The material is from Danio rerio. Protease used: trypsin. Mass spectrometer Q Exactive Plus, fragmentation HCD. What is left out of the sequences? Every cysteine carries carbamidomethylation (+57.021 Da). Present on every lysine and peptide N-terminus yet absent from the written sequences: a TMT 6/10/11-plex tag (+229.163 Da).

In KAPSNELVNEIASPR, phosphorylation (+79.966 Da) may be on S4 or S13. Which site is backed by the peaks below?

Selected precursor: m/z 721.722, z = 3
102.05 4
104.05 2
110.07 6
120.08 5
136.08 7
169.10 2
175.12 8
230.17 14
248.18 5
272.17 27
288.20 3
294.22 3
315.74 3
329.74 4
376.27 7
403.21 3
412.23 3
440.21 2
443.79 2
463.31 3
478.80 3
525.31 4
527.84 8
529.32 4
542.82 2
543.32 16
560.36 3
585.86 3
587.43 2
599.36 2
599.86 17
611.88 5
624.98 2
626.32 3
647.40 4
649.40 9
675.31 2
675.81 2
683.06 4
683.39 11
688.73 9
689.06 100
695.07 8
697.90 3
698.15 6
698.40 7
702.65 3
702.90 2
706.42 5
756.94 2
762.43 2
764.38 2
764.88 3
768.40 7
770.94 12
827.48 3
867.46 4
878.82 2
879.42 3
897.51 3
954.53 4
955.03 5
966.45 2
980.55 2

site: S13 | peptide: KAPSNELVNEIAS(ph)PR. The ion evidence from b7++ at 599.86, b8++ at 649.40 and b10++ at 770.94 matches a modified S13 and not a modification on S4.

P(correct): 99%
Fragment matches: 689.06 is precursor-H3PO4+++ | 272.17 is y2 | 599.86 is b7++ | 543.32 is b6++ | 230.17 is cleaved tag | 770.94 is b10++ | 649.40 is b8++ | 175.12 is y1 | 768.40 is y7-H3PO4 | 706.42 is b9++ | 525.31 is y5-H3PO4 | 867.46 is y8-H3PO4 | 329.74 is b2++ | 102.05 is immonium E | 897.51 is b13-H3PO4++ | 478.80 is b5++ | 697.90 is b9-NH3++ | 294.22 is b1++ | 827.48 is b11++ | 412.23 is y4-H3PO4 | 762.43 is b10-NH3++ | 169.10 is int AP | 980.55 is y9-H3PO4 | 587.43 is b1